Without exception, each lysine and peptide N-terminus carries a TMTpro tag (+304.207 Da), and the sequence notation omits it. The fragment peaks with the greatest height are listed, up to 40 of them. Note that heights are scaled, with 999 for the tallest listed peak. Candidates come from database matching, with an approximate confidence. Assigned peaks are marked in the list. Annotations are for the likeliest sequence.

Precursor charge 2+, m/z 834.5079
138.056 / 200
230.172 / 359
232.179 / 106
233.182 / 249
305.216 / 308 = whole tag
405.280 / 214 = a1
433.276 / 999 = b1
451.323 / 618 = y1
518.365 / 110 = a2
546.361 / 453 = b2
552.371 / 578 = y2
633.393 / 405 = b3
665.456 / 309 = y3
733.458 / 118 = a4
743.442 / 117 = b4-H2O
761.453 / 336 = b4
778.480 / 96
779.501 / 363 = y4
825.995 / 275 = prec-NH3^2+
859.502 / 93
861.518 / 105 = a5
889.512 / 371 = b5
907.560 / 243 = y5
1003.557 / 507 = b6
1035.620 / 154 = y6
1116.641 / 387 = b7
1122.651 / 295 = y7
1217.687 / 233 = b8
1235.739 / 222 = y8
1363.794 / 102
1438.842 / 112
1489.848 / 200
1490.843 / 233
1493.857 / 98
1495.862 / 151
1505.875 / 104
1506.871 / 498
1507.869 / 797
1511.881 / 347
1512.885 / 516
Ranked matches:
1. QLSQQNLTK (99%)
Chemical formula: C60[13C]14H128N16[15N]4O22 | Monoisotopic mass: 1666.9863 Da | Matched intensity: 64% | Order taken from the database: none

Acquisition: The sample comes from Mus musculus. Sample conditions: run type: fraction series; material: hippocampus; fraction: 1. Proteolysis: trypsin. MS instrument: Orbitrap Exploris 480 | fragmentation: HCD.